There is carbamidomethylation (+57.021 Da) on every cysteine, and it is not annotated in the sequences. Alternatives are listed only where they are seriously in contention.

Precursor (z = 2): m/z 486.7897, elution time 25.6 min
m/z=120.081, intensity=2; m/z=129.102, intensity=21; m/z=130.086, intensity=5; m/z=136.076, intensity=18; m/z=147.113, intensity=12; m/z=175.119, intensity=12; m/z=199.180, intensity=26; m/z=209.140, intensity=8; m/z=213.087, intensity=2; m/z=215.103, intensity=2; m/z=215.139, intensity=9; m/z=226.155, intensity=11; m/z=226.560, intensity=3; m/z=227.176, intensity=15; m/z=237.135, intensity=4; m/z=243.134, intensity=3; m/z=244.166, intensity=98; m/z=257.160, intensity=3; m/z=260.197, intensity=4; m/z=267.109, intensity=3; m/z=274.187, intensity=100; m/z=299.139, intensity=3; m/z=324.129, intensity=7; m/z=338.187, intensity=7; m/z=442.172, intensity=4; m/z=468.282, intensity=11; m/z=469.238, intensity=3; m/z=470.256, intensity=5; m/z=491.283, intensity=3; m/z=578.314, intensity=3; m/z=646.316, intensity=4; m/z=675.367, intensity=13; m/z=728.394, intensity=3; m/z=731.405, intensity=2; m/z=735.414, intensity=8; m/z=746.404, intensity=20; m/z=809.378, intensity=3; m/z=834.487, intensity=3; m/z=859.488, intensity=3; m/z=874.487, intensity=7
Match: IIAPSSGTVK
Probability: 0.99
Modified residues: none | Calculated mass: 971.5651 Da | Intensity explained: 28% | Bonds covered: 6 of 9 | Protein match: DNA-directed RNA polymerase subunit beta' (rpoC, H9UF08) | Organism: Fervidobacterium pennivorans | Stretches of unproven order: S6-V9
Matched peaks:
199.180 a2
129.102 y1-H2O
746.404 y8
227.176 b2
675.367 y7
147.113 y1
338.187 y7++
130.086 y1-NH3
578.314 y6
728.394 y8-H2O
491.283 y5
859.488 y9

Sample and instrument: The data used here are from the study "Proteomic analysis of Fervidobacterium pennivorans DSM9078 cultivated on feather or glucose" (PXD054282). Sample organism: Fervidobacterium pennivorans DSM 9078. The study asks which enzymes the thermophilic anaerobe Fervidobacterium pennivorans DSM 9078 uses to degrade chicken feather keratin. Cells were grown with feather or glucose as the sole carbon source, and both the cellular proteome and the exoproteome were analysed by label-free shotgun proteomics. Conditions of this sample: strain: DSM 9078; genome: CP003260. Enzyme: trypsin. Measurements were performed with Orbitrap Exploris 480 as the instrument.